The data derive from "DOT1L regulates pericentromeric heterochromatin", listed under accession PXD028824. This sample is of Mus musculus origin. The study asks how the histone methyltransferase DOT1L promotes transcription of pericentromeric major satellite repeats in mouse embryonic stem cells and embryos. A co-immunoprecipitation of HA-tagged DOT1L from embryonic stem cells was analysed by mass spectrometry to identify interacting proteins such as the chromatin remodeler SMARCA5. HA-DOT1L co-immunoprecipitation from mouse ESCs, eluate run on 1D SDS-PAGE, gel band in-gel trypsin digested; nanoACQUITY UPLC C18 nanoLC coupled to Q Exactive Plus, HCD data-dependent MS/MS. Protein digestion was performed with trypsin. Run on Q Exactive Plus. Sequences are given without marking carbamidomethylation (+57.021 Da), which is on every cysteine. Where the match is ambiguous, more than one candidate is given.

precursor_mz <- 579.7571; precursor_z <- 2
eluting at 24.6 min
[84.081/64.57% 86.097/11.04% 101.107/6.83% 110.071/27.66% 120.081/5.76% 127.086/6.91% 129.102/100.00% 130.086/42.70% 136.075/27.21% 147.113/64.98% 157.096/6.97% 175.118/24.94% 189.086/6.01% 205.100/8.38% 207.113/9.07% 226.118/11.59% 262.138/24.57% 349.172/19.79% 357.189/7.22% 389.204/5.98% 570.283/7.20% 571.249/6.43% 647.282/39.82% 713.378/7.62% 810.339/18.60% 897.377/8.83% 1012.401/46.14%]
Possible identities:
  TMREEYSDK - confident, 99%
Mods: none
Theoretical neutral mass: 1157.5023 Da
Precursor mass error: -2.3 ppm
Intensity explained: 78%
From protein: Cyclin-dependent kinase 11B (Cdk11b, P24788)
Position in protein: 217-225
Organism: Mus musculus
Precursor neutral mass: 1157.500 Da
Fragment ions: [(84.08, "imm. K-NH3"), (101.11, "imm. K"), (129.10, "y1-H2O"), (130.09, "y1-NH3"), (136.08, "imm. Y"), (147.11, "y1"), (205.10, "a2"), (262.14, "y2"), (349.17, "y3"), (571.25, "parent-NH3²⁺"), (647.28, "b5"), (810.34, "b6"), (897.38, "b7"), (1012.40, "b8")]